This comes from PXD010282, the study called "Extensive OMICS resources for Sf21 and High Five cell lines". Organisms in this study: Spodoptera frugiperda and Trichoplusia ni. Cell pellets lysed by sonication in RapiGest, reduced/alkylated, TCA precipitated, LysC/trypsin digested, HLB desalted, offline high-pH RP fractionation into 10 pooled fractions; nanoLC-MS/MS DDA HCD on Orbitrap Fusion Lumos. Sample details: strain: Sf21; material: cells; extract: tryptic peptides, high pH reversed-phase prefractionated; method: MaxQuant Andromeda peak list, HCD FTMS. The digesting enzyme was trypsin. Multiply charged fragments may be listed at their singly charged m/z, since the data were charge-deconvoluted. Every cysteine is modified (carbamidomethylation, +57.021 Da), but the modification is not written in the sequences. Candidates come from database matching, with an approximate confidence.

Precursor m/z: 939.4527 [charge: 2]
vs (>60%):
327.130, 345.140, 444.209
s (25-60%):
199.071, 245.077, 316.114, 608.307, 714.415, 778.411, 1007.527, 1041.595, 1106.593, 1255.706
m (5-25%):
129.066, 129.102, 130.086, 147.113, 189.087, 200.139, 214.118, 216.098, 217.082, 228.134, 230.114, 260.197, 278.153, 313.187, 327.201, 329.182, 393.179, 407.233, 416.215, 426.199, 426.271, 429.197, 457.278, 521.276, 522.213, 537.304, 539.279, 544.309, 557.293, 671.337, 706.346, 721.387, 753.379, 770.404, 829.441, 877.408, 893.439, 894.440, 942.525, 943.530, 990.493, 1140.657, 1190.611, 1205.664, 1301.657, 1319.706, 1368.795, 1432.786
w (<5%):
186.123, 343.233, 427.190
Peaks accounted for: 147.113 -> y(1); 278.153 -> y(2); 393.179 -> y(3); 706.346 -> y(6); 877.408 -> y(8); 990.493 -> y(9); 1190.611 -> y(11); 245.077 -> b(2); 316.114 -> b(3); 429.197 -> b(4); 129.102 -> y(1)-H2O; 130.086 -> y(1)-NH3; 217.082 -> a(2)
Potential peptides:
#1 DEAIMQSLLGNAIEDMK, probability 99%
Modifications: none; Calculated monoisotopic mass: 1876.8911 Da; Precursor error: -0.1 ppm; Matched intensity: 17%; Bonds covered: 10 of 16; Observed mass: 1876.891 Da; Order taken from the database: D1-E2, M5-Q6, S7-L8, G10-N11, A12-E14